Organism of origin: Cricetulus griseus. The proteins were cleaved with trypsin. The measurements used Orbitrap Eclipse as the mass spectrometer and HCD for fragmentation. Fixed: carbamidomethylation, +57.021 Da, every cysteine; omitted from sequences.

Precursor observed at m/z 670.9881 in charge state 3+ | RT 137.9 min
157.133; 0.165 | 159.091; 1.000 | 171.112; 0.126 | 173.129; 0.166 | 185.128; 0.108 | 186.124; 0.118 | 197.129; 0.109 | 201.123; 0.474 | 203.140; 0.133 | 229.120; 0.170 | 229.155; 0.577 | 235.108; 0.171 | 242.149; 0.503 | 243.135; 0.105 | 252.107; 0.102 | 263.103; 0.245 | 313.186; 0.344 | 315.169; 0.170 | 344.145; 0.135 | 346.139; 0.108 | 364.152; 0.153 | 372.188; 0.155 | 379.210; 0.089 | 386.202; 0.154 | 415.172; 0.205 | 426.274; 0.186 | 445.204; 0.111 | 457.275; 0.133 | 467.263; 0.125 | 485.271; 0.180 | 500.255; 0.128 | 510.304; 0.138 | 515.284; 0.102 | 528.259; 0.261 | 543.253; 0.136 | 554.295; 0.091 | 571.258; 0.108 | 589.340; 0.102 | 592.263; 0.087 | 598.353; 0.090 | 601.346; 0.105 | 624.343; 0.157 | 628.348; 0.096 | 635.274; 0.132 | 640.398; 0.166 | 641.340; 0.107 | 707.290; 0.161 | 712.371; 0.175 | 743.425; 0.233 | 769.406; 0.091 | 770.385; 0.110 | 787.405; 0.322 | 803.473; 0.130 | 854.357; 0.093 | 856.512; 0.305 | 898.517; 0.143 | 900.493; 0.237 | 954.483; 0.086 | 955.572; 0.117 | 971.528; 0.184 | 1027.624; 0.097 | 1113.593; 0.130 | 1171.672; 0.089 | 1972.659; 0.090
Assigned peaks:
510.30,y4
624.34,y5
787.41,y6
900.49,y7
971.53,y8
263.10,b2
364.15,b3
592.26,b5
707.29,b6
854.36,b7
242.15,y2-H2O
243.14,y2-NH3
770.39,y6-NH3
346.14,b3-H2O
445.20,b4-H2O
235.11,a2
344.15,internal VED
379.21,internal HIQ
415.17,internal YNH
528.26,internal LYNH
159.09,immonium W
Top candidate: FDTVEDFWALYNHIQL
Confidence in the match: almost certain
Modifications: none
Elemental formula: C96H131N21O27
Mass error: -4.9 ppm
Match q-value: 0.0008
Measured neutral mass: 2009.942 Da